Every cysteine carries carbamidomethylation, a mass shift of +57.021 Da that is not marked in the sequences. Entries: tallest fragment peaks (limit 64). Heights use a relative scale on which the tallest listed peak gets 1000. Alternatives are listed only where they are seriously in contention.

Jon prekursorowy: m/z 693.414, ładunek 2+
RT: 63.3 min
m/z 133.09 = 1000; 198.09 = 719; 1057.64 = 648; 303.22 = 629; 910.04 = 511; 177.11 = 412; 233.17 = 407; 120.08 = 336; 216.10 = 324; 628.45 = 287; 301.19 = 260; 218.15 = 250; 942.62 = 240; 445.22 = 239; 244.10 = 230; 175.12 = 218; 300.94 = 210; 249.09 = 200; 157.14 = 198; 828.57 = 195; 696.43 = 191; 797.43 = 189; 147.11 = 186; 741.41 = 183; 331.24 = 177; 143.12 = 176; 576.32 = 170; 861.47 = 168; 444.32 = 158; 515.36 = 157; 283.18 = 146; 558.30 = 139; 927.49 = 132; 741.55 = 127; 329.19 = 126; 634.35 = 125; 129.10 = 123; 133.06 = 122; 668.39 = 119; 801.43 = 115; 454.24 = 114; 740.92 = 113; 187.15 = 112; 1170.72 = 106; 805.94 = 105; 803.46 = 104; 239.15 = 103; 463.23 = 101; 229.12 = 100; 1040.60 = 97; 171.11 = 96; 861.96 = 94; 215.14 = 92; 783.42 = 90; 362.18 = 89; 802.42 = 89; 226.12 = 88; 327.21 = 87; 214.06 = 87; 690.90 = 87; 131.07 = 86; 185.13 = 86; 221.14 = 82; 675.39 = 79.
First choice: GSAIDNSILALIAK
P(correct): 99%
Modified residues: none
Explained intensity: 32%
Bonds covered: 10 of 13
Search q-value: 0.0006
Protein's organism: Carnobacterium maltaromaticum
Measured neutral mass: 1384.813 Da
Peak identities:
| m/z | ion |
|---|---|
| 147.11 | y1 |
| 218.15 | y2 |
| 331.24 | y3 |
| 444.32 | y4 |
| 515.36 | y5 |
| 628.45 | y6 |
| 828.57 | y8 |
| 942.62 | y9 |
| 1057.64 | y10 |
| 1170.72 | y11 |
| 216.10 | b3 |
| 329.19 | b4 |
| 129.10 | y1-H2O |
| 1040.60 | y10-NH3 |
| 198.09 | b3-H2O |
| 301.19 | a4 |
Looks chimeric with: TM[+15.9949]ITLPAGIDQETLDQIIEHLDKR (4+), giving y1 175.12, b2 249.09, y2 303.22, b3 362.18, b4 463.23, y5 668.39, y6 797.43, b8 801.43

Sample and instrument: Recorded for this sample: material: bacterial cells; medium: meat simulation medium; time: exponential growth phase. The peptides come from proteins digested with trypsin. Instrument: Q Exactive HF-X (fragmentation by HCD).